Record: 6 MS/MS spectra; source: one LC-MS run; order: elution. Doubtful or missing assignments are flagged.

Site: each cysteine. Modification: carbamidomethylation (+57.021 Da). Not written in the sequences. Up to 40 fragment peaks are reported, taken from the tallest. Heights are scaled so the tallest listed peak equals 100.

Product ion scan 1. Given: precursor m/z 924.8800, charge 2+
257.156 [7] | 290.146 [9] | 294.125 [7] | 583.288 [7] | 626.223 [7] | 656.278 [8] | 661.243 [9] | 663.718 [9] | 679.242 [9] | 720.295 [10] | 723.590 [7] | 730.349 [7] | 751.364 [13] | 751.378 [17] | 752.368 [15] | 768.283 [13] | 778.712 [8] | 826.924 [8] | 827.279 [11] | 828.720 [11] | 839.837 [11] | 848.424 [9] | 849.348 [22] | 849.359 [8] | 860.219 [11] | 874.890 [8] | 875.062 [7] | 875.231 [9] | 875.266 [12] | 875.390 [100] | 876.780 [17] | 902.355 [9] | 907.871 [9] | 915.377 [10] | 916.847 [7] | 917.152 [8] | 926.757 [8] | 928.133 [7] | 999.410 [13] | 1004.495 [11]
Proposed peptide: none found

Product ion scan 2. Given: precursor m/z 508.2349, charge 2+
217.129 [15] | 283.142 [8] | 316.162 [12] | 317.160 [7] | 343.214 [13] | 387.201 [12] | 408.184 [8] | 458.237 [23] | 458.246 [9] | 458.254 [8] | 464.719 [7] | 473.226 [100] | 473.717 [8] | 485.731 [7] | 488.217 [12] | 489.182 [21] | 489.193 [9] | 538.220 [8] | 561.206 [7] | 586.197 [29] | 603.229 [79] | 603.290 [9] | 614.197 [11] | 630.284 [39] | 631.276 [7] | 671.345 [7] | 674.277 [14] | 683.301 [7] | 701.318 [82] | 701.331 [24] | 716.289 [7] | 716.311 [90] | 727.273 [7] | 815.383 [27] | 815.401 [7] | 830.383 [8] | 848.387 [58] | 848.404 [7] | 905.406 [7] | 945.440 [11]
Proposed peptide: EAVLNAY[Phospho]R
How sure: 0.90
Formula: C41H67N12O16P
Mass error: +1.7 ppm
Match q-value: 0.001
Species: Homo sapiens
Peaks accounted for:
217.129 [15] <n/a> | 283.142 [8] <n/a> | 316.162 [12] <n/a> | 317.160 [7] <n/a> | 343.214 [13] <n/a> | 387.201 [12] <n/a> | 408.184 [8] <n/a> | 458.237 [23] <n/a> | 458.246 [9] <n/a> | 458.254 [8] <n/a> | 464.719 [7] <n/a> | 473.226 [100] <n/a> | 473.717 [8] <n/a> | 485.731 [7] <n/a> | 488.217 [12] <n/a> | 489.182 [21] <y3> | 489.193 [9] <n/a> | 538.220 [8] <n/a> | 561.206 [7] <n/a> | 586.197 [29] <y4-NH3> | 603.229 [79] <y4> | 603.290 [9] <n/a> | 614.197 [11] <n/a> | 630.284 [39] <n/a> | 631.276 [7] <n/a> | 671.345 [7] <n/a> | 674.277 [14] <n/a> | 683.301 [7] <n/a> | 701.318 [82] <n/a> | 701.331 [24] <n/a> | 716.289 [7] <n/a> | 716.311 [90] <y5> | 727.273 [7] <n/a> | 815.383 [27] <y6> | 815.401 [7] <n/a> | 830.383 [8] <n/a> | 848.387 [58] <n/a> | 848.404 [7] <n/a> | 905.406 [7] <n/a> | 945.440 [11] <n/a>

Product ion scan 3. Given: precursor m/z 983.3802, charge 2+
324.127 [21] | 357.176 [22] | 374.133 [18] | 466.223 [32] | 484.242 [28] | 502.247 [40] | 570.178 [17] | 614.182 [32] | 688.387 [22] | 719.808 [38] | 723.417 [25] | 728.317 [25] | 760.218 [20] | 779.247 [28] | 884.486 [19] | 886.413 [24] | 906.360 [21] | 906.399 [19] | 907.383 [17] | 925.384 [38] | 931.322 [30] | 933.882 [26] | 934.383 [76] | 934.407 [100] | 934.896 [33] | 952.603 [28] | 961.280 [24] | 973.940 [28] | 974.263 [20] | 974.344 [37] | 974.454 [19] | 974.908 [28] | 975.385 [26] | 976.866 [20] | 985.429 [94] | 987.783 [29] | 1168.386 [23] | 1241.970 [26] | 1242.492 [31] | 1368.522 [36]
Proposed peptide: none found

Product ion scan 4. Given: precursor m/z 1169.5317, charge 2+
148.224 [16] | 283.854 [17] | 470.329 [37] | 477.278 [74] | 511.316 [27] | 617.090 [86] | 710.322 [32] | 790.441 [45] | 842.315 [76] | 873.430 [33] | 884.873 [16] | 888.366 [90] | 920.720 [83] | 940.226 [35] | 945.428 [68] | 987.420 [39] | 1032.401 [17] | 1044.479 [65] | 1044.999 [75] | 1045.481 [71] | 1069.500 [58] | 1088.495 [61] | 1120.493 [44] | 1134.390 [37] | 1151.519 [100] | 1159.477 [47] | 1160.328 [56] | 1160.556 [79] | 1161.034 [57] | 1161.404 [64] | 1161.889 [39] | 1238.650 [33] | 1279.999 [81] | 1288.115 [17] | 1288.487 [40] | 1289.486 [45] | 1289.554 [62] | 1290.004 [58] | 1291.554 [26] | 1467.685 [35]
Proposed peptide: unidentified

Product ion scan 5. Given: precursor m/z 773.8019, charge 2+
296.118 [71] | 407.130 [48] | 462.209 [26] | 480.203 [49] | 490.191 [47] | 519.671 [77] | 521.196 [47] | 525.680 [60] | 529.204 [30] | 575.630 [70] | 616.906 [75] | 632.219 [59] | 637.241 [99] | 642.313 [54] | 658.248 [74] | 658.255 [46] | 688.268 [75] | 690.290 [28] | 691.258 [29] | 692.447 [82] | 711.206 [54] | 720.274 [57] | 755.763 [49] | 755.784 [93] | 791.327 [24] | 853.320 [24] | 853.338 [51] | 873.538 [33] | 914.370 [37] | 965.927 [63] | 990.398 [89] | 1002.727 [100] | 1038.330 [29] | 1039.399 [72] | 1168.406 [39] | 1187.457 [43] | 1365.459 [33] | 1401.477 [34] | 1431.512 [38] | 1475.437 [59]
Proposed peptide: no peptide assigned

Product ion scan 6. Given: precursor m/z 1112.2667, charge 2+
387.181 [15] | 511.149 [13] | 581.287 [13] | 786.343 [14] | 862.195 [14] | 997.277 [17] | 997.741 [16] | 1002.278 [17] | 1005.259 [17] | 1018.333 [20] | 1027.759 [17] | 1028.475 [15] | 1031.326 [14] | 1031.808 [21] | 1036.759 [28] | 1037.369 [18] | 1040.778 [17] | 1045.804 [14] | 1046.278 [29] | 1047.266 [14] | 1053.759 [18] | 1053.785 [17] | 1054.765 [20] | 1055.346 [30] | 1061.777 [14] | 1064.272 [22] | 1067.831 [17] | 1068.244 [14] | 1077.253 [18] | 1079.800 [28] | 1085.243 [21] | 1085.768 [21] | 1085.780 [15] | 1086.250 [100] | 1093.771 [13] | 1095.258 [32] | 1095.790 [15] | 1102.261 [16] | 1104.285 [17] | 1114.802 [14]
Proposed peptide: no confident match

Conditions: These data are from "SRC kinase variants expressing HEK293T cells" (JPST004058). The sample is from Homo sapiens. Conditions of this sample: strain: HEK293T; material: cell lysate; extract: TiO2 phosphopeptide enrichment. Proteins were cut into peptides with trypsin.